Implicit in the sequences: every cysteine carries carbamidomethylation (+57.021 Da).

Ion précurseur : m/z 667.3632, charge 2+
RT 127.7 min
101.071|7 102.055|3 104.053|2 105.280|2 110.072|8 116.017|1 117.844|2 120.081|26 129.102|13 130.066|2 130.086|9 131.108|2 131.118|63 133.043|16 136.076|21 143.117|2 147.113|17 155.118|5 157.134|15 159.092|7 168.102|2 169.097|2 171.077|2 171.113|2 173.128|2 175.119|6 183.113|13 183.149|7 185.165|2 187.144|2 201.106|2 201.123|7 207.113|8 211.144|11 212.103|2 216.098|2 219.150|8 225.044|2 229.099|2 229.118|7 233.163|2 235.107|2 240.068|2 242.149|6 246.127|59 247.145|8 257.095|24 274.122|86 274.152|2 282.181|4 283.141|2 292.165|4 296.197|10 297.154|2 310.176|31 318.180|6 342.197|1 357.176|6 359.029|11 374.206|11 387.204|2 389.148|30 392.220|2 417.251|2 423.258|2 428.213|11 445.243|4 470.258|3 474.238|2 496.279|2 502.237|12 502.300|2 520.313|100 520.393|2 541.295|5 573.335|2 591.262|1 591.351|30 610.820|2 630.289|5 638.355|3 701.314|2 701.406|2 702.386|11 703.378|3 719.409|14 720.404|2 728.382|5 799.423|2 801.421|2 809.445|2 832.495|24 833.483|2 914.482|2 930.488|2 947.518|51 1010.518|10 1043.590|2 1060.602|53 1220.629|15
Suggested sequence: ICLDLQAPLYK (confident)
PTMs: only the fixed ones
Elemental formula: C61H100N14O17S
Calculated mass: 1332.7112 Da
Precursor mass error: +0.5 ppm
Intensity explained: 69%
Backbone bonds with an ion: 10 of 10
Observed mass: 1332.712 Da
Order not shown by the fragments: none
Annotated peaks: Q immonium = 101.071 | y1-H2O = 129.102 | y1-NH3 = 130.086 | C(cam) immonium = 133.043 | Y immonium = 136.076 | y1 = 147.113 | int(AP) = 169.097 | int(PL-CO) = 183.149 | int(LD-CO) = 201.123 | int(PL) = 211.144 | int(LD) = 229.118 | int(LQ) = 242.149 | a2 = 246.127 | b2 = 274.122 | int(APL) = 282.181 | y2-H2O = 292.165 | int(QAP) = 297.154 | y2 = 310.176 | int(DLQ) = 357.176 | int(PLY) = 374.206 | b3 = 387.204 | int(CLD) = 389.148 | y3 = 423.258 | int(DLQA) = 428.213 | int(APLY) = 445.243 | int(LDLQ) = 470.258 | a4 = 474.238 | b4 = 502.237 | y4-H2O = 502.300 | y4 = 520.313 | y5 = 591.351 | y10^2 = 610.820 | y6-NH3 = 702.386 | y6 = 719.409 | y7 = 832.495 | y8-NH3 = 930.488 | y8 = 947.518 | y9 = 1060.602 | y10 = 1220.629

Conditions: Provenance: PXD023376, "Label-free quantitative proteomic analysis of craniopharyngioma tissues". The origin of the sample is Homo sapiens. Recorded for this sample: material: tumor tissue; clinical group: papillary craniopharyngioma. Proteins were proteolysed with trypsin. Tandem mass spectra were obtained on Q Exactive Plus by means of HCD fragmentation.